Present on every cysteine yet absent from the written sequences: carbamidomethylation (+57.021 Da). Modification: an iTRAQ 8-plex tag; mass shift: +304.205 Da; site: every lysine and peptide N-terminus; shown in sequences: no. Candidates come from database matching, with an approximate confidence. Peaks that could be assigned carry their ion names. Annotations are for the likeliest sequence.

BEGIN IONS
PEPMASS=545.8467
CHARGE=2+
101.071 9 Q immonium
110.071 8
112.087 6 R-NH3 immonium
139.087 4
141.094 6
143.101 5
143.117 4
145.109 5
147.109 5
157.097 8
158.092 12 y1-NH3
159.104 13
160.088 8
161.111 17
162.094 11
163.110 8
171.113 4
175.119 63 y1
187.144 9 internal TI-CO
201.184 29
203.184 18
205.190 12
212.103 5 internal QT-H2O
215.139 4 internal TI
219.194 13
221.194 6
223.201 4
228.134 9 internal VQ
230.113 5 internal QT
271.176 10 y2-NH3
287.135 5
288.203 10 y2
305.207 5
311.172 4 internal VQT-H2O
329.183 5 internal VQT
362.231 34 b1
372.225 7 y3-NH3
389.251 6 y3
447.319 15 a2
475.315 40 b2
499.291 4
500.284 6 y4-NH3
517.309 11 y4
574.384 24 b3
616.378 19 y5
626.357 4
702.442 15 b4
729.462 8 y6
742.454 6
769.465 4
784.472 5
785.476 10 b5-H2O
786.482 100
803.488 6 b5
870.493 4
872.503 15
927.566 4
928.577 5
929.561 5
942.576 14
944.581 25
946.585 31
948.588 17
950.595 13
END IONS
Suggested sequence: GIVQTIR, 99%
PTMs: only the fixed ones
Chemical formula: C41[13C]7H87N14[15N]O13
Monoisotopic mass: 1089.6813 Da
Bonds covered: 6 of 6
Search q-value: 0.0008
Observed mass: 1089.679 Da

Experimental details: Sample source (organism): Phaeodactylum tricornutum. The sample: material: cells. Proteins were subjected to digestion with trypsin. The instrument used was LTQ Orbitrap Velos.